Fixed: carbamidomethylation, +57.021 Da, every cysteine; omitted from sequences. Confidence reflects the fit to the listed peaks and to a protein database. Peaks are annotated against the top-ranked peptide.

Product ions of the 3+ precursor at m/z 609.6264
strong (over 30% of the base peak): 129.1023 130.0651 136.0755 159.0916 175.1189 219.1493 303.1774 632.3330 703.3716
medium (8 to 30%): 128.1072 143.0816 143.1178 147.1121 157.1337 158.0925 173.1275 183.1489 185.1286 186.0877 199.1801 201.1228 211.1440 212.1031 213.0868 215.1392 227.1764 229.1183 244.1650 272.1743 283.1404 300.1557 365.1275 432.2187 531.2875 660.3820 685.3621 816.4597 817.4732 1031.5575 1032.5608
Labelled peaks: 703.3716 -> y6 | 159.0916 -> imm. W | 175.1189 -> y1 | 632.3330 -> y5 | 303.1774 -> y2 | 157.1337 -> internal-LA-CO | 816.4597 -> y7 | 185.1286 -> internal-LA | 201.1228 -> internal-TV | 173.1275 -> internal-TV-CO | 432.2187 -> y3 | 531.2875 -> y4 | 685.3621 -> y6-H2O | 229.1183 -> internal-VE | 158.0925 -> y1-NH3 | 143.0816 -> b2 | 365.1275 -> internal-FGC
Leading candidate: AAFGCFGNWLATVEQR
Est. probability: 99%
Modified residues: only the fixed ones
Calculated monoisotopic mass: 1825.8570 Da
Precursor mass error: +0.2 ppm
Bonds covered: 8 of 15
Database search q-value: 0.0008
Source protein: WD repeat-containing protein 75 (WDR75, Q8IWA0)
Position in protein: 393-408
Observed mass: 1825.857 Da

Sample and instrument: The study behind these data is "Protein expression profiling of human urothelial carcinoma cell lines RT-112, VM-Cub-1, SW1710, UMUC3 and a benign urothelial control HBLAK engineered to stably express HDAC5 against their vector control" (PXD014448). Biological source: Homo sapiens. Conditions of this sample: strain: UM-UC-3; material: cultured cells; genotype: empty vector control; health: urothelial carcinoma; medium: DMEM GlutaMAX with 10% fetal calf serum. Enzymatic digestion was performed using trypsin. Setup: Q Exactive, HCD.